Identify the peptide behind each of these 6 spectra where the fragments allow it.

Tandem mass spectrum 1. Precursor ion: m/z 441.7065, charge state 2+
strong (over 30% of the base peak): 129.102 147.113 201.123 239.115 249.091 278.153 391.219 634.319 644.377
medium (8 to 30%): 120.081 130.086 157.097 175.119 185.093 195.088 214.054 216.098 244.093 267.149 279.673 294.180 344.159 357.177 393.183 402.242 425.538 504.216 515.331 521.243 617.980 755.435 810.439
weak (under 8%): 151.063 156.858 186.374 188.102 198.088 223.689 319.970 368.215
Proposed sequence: TM[+15.9949]LQDMK
Conf.: 0.95
Peak assignments:
129.102,y1-18
130.086,y1-17
147.113,y1
185.093,b2-64
249.091,b2
278.153,y2
344.159,b3-18
357.177,LQD internal
393.183,y3
504.216,y4-17
521.243,y4
634.319,y5

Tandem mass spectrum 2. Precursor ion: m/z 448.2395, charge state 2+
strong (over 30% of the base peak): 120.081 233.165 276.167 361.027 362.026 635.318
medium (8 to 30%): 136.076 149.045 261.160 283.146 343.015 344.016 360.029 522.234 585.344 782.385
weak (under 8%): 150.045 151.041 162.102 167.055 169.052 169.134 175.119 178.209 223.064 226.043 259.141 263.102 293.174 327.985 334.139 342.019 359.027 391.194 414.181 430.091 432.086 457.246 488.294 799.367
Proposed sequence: LFLMDTR
Conf.: 0.98
Peak assignments:
120.081,Imm-F
175.119,y1
233.165,a2
259.141,y2-17
261.160,b2
276.167,y2
391.194,y3
522.234,y4
635.318,y5
782.385,y6

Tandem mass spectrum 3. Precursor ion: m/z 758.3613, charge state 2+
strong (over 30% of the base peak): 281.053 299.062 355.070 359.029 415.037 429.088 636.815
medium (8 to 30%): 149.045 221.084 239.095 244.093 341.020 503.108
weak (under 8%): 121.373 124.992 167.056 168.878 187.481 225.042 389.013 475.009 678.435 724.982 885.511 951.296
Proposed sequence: unknown

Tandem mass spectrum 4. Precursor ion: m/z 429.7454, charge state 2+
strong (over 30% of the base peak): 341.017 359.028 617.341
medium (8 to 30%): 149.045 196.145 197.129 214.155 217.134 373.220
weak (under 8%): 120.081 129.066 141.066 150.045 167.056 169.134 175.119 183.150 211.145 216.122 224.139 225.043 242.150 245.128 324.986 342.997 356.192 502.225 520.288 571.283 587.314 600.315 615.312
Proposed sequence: QLPFPTR
Conf.: 0.75
Peak assignments:
120.081,Imm-F
175.119,y1
214.155,a2
224.139,b2-18
242.150,b2
356.192,y3-17
373.220,y3
520.288,y4
600.315,y5-17
617.341,y5

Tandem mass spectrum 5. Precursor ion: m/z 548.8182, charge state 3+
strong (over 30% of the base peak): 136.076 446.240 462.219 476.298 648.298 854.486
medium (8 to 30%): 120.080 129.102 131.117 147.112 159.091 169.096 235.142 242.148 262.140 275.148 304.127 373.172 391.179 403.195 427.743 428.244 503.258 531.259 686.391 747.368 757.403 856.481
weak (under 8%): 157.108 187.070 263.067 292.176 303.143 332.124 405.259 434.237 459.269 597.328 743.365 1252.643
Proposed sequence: not identified

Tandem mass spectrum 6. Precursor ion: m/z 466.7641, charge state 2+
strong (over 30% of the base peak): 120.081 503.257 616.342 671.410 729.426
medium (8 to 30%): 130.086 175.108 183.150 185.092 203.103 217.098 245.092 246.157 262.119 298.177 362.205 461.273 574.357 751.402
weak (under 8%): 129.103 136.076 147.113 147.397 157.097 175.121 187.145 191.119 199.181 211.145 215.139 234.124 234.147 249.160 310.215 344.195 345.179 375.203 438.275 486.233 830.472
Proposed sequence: FNPIVQSK
Conf.: 0.98
Peak assignments:
120.081,Imm-F
129.103,y1-18
130.086,y1-17
147.113,y1
183.150,PI-28 internal
211.145,PI internal
234.124,a2
234.147,y2
245.092,b2-17
262.119,b2
310.215,PIV internal
344.195,y3-18
345.179,y3-17
362.205,y3
438.275,PIVQ internal
461.273,y4
574.357,y5
671.410,y6

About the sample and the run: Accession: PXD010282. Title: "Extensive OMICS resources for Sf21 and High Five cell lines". Species in the dataset: Spodoptera frugiperda and Trichoplusia ni. Cleavage enzyme: trypsin. Multiply charged fragments may be listed at their singly charged m/z, since the data were charge-deconvoluted.